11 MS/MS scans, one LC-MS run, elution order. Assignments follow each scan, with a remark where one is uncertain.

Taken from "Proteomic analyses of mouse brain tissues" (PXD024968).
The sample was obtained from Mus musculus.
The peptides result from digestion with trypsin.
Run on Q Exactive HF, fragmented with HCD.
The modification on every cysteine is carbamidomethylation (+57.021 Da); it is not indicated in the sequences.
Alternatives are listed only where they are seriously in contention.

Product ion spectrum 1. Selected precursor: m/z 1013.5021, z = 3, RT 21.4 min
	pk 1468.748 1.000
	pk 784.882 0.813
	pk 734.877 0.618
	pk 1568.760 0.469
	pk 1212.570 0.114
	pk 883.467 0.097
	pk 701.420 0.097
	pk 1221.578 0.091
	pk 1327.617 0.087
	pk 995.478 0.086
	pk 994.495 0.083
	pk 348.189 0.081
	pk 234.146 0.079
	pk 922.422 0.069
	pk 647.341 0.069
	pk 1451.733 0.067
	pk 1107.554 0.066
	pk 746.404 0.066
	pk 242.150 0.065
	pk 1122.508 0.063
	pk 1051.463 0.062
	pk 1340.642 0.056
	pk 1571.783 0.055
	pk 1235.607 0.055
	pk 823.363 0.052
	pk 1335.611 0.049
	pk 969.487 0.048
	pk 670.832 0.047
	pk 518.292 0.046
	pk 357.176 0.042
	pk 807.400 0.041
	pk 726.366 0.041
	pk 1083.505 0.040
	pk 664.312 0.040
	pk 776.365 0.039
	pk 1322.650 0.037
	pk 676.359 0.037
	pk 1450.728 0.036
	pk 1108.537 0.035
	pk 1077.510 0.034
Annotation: -
Matches: unknown
Precursor neutral mass: 3037.484 Da

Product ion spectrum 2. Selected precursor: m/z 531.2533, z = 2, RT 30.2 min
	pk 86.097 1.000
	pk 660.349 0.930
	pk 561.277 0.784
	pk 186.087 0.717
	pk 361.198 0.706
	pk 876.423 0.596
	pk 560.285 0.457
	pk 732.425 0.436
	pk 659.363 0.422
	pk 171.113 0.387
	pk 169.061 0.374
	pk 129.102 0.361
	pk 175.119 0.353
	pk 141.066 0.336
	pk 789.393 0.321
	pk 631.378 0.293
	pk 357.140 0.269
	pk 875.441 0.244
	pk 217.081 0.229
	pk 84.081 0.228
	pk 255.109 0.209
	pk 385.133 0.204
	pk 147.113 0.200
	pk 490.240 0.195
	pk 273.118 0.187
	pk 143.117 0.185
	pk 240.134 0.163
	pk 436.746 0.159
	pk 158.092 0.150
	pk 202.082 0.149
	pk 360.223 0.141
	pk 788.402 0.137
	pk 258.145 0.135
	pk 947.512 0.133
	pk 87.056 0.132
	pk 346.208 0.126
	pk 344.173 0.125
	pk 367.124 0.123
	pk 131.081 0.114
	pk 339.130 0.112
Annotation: {"y1 +R": 175.119, "y2 +W": 361.198, "y3 +Q(deam)": 490.240, "y4 +A": 561.277, "y5 +V": 660.349, "y6 +E": 789.393, "y7 +S": 876.423, "b2 +AN": 186.087, "b3 +S": 273.118, "y2-NH3": 344.173, "b2-NH3": 169.061, "b3-H2O": 255.109, "b4-NH3": 385.133, "a2": 158.092, "internal VA-CO": 143.117, "internal VA": 171.113, "internal NS": 202.082, "internal SE": 217.081, "imm N": 87.056}
Matches:
* ANSEVAQ(deam)WR [very high, 99%]
Elemental formula: C45H68N14O16
Calculated monoisotopic mass: 1060.4938 Da
Error: -1.6 ppm
Precursor neutral mass: 1060.492 Da

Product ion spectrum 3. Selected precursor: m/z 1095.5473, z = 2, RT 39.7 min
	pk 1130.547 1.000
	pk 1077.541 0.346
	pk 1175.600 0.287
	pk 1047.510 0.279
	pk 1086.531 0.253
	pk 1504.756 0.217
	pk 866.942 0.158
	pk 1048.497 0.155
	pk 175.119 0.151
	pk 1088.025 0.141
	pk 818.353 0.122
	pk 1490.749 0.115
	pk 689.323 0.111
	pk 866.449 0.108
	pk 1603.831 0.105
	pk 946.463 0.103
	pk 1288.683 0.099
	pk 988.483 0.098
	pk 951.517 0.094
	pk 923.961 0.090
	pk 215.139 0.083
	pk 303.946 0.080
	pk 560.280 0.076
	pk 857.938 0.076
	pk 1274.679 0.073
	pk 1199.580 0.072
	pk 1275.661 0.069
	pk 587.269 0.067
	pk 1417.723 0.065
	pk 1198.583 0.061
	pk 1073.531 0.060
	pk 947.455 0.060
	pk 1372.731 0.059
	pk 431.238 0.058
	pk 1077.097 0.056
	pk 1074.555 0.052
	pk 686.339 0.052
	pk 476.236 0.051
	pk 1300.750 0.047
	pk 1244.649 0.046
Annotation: {"y1 +R": 175.119, "y3 +QQ": 431.238, "y4 +E": 560.280, "y5 +E": 689.323, "y7 +KE": 946.463, "y8 +T": 1047.510, "y9 +K": 1175.600, "y10 +L": 1288.683, "y11 +E": 1417.723, "y12 +S": 1504.756, "y13 +V": 1603.831, "y14(2+) +Q": 866.449, "y15(2+) +D": 923.961, "y16(2+) +E": 988.483, "b2 +TL": 215.139, "b5 +EDQ": 587.269, "b6 +V": 686.339, "b11": 1244.649, "b12 +K": 1372.731, "y14-NH3(2+)": 857.938, "parent-H2O(2+)": 1086.531}
Matches:
* TLEDQVSELKTKEEEQQR [high, 90%]
Elemental formula: C90H152N26O37
Calculated monoisotopic mass: 2189.0812 Da
Error: -0.5 ppm
Precursor neutral mass: 2189.080 Da

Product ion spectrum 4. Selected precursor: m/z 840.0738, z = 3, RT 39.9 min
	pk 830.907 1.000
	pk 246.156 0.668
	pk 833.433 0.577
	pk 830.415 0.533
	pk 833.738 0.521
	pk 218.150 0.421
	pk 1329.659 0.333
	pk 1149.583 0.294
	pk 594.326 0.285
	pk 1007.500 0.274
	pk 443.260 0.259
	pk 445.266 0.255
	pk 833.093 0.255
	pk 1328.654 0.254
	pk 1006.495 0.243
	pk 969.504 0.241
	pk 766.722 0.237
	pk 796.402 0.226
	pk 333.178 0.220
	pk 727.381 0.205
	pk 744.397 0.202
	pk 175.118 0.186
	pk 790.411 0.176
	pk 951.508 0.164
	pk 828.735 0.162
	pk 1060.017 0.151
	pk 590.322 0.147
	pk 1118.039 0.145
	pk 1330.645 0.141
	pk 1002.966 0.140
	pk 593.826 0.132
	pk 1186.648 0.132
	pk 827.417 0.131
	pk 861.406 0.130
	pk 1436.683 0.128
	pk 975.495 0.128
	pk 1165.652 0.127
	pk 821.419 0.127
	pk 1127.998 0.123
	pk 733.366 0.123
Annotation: {"y1 +R": 175.118, "y2 +A": 246.156, "y6": 733.366, "y13(2+)": 830.907, "y16(2+) +EQS": 1002.966, "parent-H2O(3+)": 833.738}
Matches:
* QGVDLEQSRKEEEQQMLQDAR via the M+1 peak [moderate, 75%]
Precursor neutral mass: 2517.200 Da (M+1 peak)

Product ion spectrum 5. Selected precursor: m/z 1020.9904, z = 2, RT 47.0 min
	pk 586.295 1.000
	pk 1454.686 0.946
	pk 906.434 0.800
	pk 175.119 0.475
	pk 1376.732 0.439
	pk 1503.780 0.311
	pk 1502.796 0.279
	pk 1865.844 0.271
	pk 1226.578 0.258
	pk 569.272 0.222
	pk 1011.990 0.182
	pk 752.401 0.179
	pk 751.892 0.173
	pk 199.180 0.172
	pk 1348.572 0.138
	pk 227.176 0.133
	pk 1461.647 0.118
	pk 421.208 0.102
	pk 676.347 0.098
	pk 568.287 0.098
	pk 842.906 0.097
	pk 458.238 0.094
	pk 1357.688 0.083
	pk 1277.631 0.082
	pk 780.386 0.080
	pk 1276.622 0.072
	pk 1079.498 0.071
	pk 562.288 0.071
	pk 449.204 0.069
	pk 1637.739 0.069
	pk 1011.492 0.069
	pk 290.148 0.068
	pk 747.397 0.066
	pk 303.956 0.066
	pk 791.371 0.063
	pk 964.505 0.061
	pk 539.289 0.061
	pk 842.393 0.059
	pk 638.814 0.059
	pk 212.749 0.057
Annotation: {"y1 +R": 175.119, "y2 +D": 290.148, "y4 +PA": 458.238, "y5 +Q": 586.295, "y15(2+)": 906.434, "b4": 449.204, "b5 +I": 562.288, "b12": 1454.686, "b16": 1865.844, "y5-H2O": 568.287, "y5-NH3": 569.272, "y11-NH3": 1348.572, "y12-NH3": 1461.647, "a4": 421.208, "parent-H2O(2+)": 1011.492, "internal II-CO": 199.180, "internal II": 227.176, "parent-H2O(2+) isotope": 1011.990}
Matches:
* IDGYIISYREEDQPADR via the M+1 peak [high, 90%]
Elemental formula: C88H134N24O32
Calculated monoisotopic mass: 2038.9596 Da
Precursor neutral mass: 2039.966 Da (M+1 peak)

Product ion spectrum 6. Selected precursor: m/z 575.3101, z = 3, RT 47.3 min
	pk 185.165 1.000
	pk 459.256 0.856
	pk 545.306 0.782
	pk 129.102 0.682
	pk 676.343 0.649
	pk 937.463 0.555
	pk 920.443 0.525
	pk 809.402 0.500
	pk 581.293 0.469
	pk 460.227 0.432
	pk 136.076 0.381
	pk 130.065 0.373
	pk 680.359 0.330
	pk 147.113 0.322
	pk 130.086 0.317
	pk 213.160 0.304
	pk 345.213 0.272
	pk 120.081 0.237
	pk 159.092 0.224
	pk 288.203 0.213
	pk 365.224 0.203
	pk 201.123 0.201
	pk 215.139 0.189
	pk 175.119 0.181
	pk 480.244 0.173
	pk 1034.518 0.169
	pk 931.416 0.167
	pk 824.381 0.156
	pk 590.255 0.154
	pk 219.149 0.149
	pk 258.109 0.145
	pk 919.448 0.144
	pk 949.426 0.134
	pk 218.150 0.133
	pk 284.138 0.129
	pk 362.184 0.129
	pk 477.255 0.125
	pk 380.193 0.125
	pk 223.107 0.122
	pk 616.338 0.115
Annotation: {"y1 +K": 147.113, "y3 +PT": 345.213, "b3 +ELH": 380.193, "y1-H2O": 129.102, "y1-NH3": 130.086, "b3-H2O": 362.184, "b8-H2O(2+)": 477.255, "a2": 215.139, "imm Y": 136.076}
Matches:
* ELHIQNVHMYLPTK via the M+1 peak [low, 40%]
Precursor neutral mass: 1722.908 Da (M+1 peak)

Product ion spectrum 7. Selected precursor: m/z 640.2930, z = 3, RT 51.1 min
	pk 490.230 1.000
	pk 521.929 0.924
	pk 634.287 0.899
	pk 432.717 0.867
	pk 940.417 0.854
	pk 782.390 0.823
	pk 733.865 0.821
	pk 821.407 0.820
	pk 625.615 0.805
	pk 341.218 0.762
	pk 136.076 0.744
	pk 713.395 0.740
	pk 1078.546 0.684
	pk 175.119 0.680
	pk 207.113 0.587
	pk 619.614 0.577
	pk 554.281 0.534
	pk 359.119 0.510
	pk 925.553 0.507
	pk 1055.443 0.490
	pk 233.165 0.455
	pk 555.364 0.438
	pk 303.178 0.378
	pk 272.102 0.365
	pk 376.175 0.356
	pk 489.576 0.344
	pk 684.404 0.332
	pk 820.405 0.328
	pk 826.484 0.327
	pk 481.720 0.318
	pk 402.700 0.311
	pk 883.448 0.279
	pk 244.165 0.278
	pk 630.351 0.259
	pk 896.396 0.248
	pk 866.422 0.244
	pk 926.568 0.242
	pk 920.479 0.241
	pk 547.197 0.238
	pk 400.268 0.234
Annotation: {"y1 +R": 175.119, "y2 +Q": 303.178, "y6": 713.395, "y7 +L": 826.484, "y8(2+) +D(ca)": 490.230, "b8": 940.417, "b9(2+) +D(ca)": 547.197, "y8-NH3(2+)": 481.720, "a2": 207.113, "parent-H2O(3+)": 634.287, "imm Y": 136.076}
Matches:
* AYTGREFDDLPLAEQR with a calcium ion in place of two protons (+37.947 Da) (unlocalised) [low, 40%]
Precursor neutral mass: 1917.857 Da

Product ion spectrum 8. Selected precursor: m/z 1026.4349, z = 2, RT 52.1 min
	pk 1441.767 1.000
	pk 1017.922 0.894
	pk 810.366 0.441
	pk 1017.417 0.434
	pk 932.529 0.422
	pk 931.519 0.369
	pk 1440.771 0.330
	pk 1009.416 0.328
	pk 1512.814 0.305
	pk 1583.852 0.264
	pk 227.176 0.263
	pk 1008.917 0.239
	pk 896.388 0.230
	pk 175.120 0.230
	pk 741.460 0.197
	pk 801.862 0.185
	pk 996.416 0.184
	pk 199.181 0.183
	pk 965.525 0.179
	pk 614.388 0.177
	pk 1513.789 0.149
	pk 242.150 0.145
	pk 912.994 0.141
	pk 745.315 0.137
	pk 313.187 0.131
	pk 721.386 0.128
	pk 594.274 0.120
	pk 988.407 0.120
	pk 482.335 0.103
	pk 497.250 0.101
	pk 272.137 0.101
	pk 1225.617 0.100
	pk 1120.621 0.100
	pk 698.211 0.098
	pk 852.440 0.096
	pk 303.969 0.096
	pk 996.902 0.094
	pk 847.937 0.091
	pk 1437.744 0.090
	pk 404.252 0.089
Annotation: -
Matches: not identified
Precursor neutral mass: 2050.855 Da

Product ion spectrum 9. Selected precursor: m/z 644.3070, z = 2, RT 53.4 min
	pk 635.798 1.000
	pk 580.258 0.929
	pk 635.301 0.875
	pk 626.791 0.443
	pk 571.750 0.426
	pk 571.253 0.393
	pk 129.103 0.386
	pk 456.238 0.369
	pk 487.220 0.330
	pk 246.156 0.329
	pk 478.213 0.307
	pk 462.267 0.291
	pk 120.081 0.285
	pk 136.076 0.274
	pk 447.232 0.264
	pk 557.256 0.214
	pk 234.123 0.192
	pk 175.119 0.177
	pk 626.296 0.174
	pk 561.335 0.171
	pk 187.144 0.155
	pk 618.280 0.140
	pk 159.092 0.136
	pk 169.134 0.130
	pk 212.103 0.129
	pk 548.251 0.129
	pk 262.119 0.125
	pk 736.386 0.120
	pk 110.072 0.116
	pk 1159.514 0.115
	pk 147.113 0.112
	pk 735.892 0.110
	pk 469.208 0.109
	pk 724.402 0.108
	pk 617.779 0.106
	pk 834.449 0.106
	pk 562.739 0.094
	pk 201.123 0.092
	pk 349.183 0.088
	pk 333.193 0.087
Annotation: -
Matches: not identified
Precursor neutral mass: 1286.599 Da

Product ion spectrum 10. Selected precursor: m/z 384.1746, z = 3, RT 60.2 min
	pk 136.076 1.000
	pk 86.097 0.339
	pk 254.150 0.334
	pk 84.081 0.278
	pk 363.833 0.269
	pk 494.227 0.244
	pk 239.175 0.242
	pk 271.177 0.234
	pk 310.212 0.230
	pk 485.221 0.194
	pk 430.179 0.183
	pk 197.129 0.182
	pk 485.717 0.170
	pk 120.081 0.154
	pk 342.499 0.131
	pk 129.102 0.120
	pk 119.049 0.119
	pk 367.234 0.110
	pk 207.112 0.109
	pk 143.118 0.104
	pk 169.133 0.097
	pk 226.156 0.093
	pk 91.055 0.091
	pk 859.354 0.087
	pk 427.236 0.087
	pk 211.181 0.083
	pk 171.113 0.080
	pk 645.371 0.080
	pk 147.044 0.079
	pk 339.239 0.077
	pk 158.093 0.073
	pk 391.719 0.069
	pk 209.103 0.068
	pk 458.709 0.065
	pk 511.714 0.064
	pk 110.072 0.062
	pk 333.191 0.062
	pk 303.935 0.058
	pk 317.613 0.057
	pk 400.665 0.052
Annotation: {"y8(2+)": 458.709, "y9(2+) +A": 494.227, "y1-H2O": 129.102, "y7-NH3(2+)": 400.665, "y9-H2O(2+)": 485.221, "y9-NH3(2+)": 485.717, "a2": 207.112, "imm K-NH3": 84.081, "imm L/I": 86.097, "imm F": 120.081, "imm Y": 136.076}
Matches:
* YAVFDLAEGK + a calcium ion in place of two protons (+37.947 Da) (site open) [very low, 25%]
Precursor neutral mass: 1149.502 Da

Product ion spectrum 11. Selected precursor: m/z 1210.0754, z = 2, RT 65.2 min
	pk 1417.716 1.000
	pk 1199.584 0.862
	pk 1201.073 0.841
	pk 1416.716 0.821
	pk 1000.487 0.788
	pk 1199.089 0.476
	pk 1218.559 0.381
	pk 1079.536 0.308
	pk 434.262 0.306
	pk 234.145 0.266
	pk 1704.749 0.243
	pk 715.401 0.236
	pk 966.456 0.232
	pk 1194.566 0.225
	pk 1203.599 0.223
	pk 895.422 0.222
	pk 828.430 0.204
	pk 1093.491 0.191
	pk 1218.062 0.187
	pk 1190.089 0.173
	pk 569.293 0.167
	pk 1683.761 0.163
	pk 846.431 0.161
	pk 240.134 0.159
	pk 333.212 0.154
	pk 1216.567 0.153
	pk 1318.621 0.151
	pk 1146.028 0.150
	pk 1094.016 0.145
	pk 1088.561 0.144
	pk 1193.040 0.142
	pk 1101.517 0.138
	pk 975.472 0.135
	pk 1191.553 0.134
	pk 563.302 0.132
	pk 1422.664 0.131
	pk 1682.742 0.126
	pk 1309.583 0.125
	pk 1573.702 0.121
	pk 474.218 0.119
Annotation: {"y2 +SK": 234.145, "y3 +V": 333.212, "y4 +T": 434.262, "y5 +E": 563.302, "y8 +SNM": 895.422, "y9 +A": 966.456, "y10 +L": 1079.536, "y11 +D(na)": 1216.567, "y14 +EID": 1573.702, "y15 +M": 1704.749, "b4": 474.218, "b6 +LK": 715.401, "b7 +M": 846.431, "b8 +E": 975.472, "b9 +I": 1088.561, "b10 +D": 1203.599, "b19(2+)": 1093.491, "b2-H2O": 240.134, "b5-H2O": 569.293, "b7-H2O": 828.430, "parent-H2O(2+)": 1201.073}
Matches:
* EKSELKMEIDDLASNMETVSK with a sodium ion in place of a proton (+21.982 Da) (unlocalised) [high, 90%]
Precursor neutral mass: 2418.136 Da